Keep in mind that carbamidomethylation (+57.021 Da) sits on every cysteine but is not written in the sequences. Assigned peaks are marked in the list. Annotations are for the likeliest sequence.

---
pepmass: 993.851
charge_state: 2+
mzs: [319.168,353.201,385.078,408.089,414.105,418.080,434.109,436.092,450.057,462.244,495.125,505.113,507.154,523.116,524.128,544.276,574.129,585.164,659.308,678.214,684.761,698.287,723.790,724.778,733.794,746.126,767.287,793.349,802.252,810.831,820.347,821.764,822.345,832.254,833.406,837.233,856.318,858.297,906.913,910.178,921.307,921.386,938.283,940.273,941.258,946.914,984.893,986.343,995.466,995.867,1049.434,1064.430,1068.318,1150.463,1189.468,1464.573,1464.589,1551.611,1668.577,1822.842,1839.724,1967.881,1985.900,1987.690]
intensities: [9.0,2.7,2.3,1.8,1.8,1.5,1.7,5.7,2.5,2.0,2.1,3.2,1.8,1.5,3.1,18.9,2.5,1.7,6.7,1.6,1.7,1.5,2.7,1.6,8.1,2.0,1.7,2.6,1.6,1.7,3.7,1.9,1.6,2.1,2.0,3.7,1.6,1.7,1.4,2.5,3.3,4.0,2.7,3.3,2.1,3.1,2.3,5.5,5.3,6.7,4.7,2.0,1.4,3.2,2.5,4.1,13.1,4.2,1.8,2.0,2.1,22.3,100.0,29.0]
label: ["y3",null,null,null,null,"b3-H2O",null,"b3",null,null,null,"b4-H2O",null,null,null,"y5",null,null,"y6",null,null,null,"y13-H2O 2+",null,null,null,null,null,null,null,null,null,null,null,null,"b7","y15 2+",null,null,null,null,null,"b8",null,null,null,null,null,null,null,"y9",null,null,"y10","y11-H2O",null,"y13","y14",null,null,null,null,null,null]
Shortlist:
1. CDCSPCGTETCDPQSGR - 0.99
Explained intensity: 24% | Cleavages seen: 8 of 16 | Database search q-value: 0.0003 | Protein match: Laminin subunit alpha-5 (Lama5, Q61001) | Position in protein: 2025-2041 | Organism: Mus musculus | Neutral mass: 1985.687 Da | Order taken from the database: C1-D2, P5-G7, E9-C11, P13-Q14, S15-R17

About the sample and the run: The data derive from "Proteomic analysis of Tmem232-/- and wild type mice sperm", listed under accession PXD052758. The sample under study is from Mus musculus. Conditions of this sample: material: sperm from caudal epididymis; time: 8 weeks old; multiplexed genotypes: Tmem232 knockout and wild type. The peptides result from digestion with trypsin. Data were collected on timsTOF Pro. Note that fragments of known charge are reported as if singly charged.